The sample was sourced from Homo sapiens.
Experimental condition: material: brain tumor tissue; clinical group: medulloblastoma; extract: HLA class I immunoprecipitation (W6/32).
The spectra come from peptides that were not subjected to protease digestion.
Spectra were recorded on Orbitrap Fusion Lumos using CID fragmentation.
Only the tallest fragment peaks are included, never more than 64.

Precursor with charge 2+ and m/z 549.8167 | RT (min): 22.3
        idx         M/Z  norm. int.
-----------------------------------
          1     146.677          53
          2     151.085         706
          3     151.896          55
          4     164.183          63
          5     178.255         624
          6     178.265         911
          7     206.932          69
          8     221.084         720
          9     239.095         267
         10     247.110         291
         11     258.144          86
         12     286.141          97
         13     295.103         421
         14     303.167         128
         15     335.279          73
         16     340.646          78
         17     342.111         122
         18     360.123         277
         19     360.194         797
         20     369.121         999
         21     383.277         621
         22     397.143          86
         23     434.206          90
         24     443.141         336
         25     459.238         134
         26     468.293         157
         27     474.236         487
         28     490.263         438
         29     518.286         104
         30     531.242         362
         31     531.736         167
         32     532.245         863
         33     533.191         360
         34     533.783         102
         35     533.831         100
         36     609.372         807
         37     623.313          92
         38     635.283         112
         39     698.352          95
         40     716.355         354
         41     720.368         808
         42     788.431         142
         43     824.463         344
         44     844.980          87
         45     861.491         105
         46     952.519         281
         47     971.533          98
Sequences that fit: {"RILPESQQK": "confident"}
PTMs: none; Calculated monoisotopic mass: 1097.6193 Da; Explained intensity: 21%; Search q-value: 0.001; Order not fixed by the main ion series: R1-L3, P4-E5, S6-Q7
Fragment annotation:
mz,ion
490.263,y4
716.355,y6
383.277,b3
609.372,b5
824.463,b7
952.519,b8
258.144,y2-NH3
698.352,y6-H2O